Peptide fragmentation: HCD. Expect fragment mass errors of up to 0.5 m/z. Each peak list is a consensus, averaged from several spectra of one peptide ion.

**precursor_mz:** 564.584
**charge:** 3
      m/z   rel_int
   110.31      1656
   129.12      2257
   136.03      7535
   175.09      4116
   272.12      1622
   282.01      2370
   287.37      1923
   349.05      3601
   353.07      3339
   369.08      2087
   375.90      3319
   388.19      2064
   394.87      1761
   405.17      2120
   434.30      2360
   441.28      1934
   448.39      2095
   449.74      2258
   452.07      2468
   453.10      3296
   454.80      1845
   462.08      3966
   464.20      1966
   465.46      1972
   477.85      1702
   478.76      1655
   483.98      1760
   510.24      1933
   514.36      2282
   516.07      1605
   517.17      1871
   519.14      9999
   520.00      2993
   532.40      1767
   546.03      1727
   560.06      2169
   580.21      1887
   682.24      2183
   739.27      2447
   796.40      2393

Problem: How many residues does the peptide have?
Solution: A total of 17 residues.

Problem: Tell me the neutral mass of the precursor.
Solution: Neutral mass = 3 × (m/z − 1.00728) = 1690.730 Da.

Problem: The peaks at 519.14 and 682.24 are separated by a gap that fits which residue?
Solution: The peaks are 163.10 apart, matching tyrosine (Y) with residue mass 163.06.

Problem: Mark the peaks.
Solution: 175.09: y1, 405.17: y3, 462.08: y4, 519.14: y5, 682.24: y6, 739.27: y7, 796.40: y8, 282.01: b3, 353.07: b4, 452.07: b5, 580.21: b6, 136.03: imm. Y, 520.00: y5 iso1

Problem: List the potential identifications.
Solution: SGHAVQDSNGGYGGTER 99%

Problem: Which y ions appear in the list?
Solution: y1, y3, y4, y5, y6, y7 and y8.

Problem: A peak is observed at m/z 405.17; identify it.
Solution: Ion y3 is the peak at m/z 405.17: the last 3 residues (TER), charge 1+.

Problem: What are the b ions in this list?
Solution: b3, b4, b5 and b6.

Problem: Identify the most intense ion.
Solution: For m/z 519.14, the assignment is y5: the last 5 residues (GGTER), charge 1+.